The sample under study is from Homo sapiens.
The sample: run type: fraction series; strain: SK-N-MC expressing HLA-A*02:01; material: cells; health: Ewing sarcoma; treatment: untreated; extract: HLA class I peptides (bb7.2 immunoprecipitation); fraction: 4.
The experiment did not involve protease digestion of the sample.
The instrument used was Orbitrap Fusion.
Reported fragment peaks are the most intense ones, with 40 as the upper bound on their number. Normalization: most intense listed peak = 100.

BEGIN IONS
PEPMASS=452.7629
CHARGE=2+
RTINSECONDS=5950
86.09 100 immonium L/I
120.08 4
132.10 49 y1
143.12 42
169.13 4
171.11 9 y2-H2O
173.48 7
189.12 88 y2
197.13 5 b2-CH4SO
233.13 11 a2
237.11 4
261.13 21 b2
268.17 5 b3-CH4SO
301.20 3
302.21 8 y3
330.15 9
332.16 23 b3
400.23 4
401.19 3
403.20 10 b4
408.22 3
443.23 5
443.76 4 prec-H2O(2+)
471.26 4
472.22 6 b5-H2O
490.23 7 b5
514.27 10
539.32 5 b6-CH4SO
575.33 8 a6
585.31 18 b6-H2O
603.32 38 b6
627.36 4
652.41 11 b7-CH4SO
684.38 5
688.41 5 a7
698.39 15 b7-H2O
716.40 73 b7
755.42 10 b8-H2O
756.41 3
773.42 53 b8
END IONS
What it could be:
1. M[+15.9949]LAASLLGL [secure]
Formula: C40H73N9O12S; Share of listed intensity explained: 83%; Cleavages seen: 7 of 8; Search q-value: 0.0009; Source protein: Sphingolipid delta(4)-desaturase DES1 (DEGS1, O15121); Order taken from the database: M1-L2